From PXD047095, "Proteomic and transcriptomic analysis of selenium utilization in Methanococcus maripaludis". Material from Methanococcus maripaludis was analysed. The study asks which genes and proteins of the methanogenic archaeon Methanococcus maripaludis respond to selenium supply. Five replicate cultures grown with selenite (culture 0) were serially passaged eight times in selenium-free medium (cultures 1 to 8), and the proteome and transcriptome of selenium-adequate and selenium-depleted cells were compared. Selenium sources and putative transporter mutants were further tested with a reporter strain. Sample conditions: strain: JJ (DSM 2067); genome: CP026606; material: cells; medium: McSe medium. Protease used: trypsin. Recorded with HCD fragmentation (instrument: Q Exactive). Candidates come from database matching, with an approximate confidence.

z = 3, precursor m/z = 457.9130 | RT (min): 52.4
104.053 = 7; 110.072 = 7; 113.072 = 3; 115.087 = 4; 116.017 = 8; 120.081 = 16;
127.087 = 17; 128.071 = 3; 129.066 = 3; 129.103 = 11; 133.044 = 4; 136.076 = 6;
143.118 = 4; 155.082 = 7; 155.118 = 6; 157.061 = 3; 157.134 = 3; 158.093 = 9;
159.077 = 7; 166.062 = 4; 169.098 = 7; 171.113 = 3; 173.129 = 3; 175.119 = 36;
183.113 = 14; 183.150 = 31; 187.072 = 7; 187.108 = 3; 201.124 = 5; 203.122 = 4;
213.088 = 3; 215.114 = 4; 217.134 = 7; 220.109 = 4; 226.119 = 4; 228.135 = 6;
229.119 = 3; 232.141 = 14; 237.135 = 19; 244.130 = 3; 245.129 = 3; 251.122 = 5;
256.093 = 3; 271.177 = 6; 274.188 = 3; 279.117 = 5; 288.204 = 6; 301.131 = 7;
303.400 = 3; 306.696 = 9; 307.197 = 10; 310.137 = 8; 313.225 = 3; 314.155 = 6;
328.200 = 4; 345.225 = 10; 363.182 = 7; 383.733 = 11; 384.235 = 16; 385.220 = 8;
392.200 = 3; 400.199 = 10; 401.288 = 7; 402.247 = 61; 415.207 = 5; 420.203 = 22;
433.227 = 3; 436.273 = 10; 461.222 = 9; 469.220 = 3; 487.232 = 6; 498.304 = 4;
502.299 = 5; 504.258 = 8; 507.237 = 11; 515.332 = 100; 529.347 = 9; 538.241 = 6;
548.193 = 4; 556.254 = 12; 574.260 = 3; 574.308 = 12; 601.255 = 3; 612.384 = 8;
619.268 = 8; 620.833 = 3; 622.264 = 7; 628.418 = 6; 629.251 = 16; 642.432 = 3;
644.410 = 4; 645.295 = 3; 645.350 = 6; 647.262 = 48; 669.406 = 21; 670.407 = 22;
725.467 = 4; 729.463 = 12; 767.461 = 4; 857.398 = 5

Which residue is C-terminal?
The residue is arginine (R).

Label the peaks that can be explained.
y1 (175.119), y2 (288.204), y3 (345.225), y4 (402.247), y5 (515.332), y6 (628.418), y7 (725.467), b2 (237.135), b3 (400.199), b4 (487.232), b5 (647.262), b7 (857.398), y1-17 (158.093), y2-17 (271.177), y3-17 (328.200), y4-18 (384.235), y4-17 (385.220), y5-17 (498.304), b4-18 (469.220), b5-18 (629.251), a5 (619.268), IG-28 internal (143.118), IG internal (171.113), IGG internal (228.135), HY internal (301.131), HYSC[+57.0215] internal (548.193), imm H (110.072), imm C(cam) (133.044), imm Y (136.076)

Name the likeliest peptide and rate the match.
- VHYSC[+57.0215]PIIGGIR | 0.99